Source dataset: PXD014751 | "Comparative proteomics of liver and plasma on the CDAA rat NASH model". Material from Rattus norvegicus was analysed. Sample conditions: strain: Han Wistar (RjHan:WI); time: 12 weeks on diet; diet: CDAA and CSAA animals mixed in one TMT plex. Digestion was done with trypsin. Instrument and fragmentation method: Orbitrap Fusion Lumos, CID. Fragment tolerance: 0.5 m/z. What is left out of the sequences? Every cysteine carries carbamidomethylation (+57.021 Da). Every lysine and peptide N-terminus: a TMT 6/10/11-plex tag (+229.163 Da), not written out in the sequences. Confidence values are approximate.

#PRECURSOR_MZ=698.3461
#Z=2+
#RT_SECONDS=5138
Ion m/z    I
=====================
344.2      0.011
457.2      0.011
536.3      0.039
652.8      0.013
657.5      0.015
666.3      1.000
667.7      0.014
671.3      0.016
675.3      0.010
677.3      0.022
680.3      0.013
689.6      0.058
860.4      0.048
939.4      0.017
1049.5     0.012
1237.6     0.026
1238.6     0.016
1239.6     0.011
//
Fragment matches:
b5 675.3
b8 1049.5
y8-NH3 860.4
a2 344.2
precursor-H2O++ 689.6
Candidates, best first:
- AAM[Oxidation]GVNMETAR	50%
Neutral mass: 1394.678 Da